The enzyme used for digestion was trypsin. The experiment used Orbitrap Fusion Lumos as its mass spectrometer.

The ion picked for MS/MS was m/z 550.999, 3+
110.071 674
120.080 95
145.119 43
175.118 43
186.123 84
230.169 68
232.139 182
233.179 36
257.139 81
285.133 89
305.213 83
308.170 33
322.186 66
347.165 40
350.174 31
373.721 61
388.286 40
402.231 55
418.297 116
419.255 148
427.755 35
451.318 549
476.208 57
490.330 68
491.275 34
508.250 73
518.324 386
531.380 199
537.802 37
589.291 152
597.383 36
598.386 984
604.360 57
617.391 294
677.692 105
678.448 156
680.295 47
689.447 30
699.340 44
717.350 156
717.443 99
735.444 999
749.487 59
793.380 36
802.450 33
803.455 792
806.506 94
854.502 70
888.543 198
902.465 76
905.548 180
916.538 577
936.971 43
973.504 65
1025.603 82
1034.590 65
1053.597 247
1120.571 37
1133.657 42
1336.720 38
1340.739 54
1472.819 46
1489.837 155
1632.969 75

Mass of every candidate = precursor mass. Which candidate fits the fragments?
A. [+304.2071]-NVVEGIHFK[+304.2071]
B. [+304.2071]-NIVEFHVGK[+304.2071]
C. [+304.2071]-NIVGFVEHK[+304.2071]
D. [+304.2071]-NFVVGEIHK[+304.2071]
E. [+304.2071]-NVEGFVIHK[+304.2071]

Best fit: A

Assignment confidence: confident, 99%
Peaks accounted for: 451.318 [y1], 598.386 [y2], 735.444 [y3], 905.548 [y5], 1034.590 [y6], 1133.657 [y7], 419.255 [b1], 518.324 [b2], 617.391 [b3], 803.455 [b5], 916.538 [b6], 1053.597 [b7], 490.330 [a2], 888.543 [a6], 1025.603 [a7], 257.139 [int(HF-CO)], 285.133 [int(HF)], 308.170 [int(GIH)], 110.071 [imm(H)], 120.080 [imm(F)], 305.213 [cleaved tag]